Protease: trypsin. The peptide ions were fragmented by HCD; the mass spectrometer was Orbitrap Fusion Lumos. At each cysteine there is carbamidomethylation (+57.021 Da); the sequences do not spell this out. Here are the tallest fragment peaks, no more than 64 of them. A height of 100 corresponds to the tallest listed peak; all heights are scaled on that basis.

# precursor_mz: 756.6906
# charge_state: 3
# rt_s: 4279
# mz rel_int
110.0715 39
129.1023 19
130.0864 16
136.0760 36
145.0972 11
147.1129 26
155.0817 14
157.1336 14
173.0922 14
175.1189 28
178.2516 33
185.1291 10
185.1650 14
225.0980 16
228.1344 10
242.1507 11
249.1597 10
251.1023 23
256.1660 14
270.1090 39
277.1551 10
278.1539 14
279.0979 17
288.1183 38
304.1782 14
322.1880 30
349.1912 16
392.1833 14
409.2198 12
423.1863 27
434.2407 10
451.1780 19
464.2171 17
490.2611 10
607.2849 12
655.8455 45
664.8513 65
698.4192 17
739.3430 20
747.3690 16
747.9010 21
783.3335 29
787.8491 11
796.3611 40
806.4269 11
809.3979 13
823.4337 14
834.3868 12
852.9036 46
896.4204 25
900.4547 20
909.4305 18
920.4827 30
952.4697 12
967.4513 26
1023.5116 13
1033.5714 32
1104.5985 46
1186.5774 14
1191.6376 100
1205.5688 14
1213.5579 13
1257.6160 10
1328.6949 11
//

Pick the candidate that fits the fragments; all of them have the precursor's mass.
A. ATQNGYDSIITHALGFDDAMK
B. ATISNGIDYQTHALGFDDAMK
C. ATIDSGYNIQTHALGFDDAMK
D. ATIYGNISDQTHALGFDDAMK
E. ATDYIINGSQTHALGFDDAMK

E, sequence ATDYIINGSQTHALGFDDAMK.

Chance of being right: 99%
Peak annotations:
110.0715,imm(H)
129.1023,y1-H2O
130.0864,y1-NH3
136.0760,imm(Y)
145.0972,a2
147.1129,y1
155.0817,b2-H2O
173.0922,b2
242.1507,internal ALG
270.1090,b3-H2O
278.1539,y2
288.1183,b3
322.1880,internal HAL
349.1912,y3
392.1833,internal DYI
423.1863,a4
451.1780,b4
464.2171,y4
739.3430,y14++
783.3335,y7
787.8491,y15-NH3++
796.3611,y15++
852.9036,y16++
896.4204,y8
900.4547,y17-H2O++
909.4305,y17++
967.4513,y9
1205.5688,y11
Probable second peptide in the scan: AAIAYAEGYLSQAGK (2+, m/z 756.88): b3 256.1660, y5 490.2611, b8 747.3690, y8 823.4337, y9 952.4697, b10 1023.5116, y11 1186.5774, y12 1257.6160